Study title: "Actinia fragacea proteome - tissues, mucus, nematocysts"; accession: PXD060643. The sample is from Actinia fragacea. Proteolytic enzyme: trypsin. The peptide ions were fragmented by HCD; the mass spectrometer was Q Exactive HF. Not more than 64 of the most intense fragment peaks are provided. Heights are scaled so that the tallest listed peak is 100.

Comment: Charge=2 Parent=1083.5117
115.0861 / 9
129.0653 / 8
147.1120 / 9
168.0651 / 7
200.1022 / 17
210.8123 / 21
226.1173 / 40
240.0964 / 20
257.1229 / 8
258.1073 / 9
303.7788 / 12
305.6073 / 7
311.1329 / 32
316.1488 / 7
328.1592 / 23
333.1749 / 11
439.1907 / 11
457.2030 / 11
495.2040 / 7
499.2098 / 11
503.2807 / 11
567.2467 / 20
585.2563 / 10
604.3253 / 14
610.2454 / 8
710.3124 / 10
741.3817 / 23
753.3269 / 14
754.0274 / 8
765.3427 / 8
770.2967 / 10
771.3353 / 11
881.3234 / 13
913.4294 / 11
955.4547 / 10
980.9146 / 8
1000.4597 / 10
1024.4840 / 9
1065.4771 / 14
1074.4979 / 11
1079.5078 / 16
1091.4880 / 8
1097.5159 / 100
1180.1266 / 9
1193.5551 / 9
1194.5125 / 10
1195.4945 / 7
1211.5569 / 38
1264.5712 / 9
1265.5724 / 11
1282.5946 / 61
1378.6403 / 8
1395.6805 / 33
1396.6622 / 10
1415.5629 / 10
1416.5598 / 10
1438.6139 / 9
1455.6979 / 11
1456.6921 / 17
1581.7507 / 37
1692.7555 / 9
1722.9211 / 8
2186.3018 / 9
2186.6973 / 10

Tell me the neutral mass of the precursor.
2165.009 Da, the result of (m/z minus 1.00728) times 2.

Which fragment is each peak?
  147.1120 y1 +K
  333.1749 y3 +GE
  503.2807 y5 +GL
  604.3253 y6 +T
  741.3817 y7 +H
  913.4294 y9 +GD
  1000.4597 y10 +S
  1097.5159 y11 +P
  1211.5569 y12 +N
  1282.5946 y13 +A
  1395.6805 y14 +L
  1581.7507 y15 +W
  258.1073 b2 +EQ
  457.2030 b4 +AQ
  585.2563 b5 +Q
  771.3353 b6 +W
  955.4547 b8 +LA
  316.1488 y3-NH3
  1079.5078 y11-H2O
  1193.5551 y12-H2O
  1264.5712 y13-H2O
  1265.5724 y13-NH3
  1378.6403 y14-NH3
  240.0964 b2-H2O
  311.1329 b3-H2O
  439.1907 b4-H2O
  567.2467 b5-H2O
  753.3269 b6-H2O
  1074.4979 precursor-H2O++
  200.1022 internal QA
  257.1229 internal QQ
  328.1592 internal QAQ

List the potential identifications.
EQAQQWLANPSGDHTGLGEK (0.99)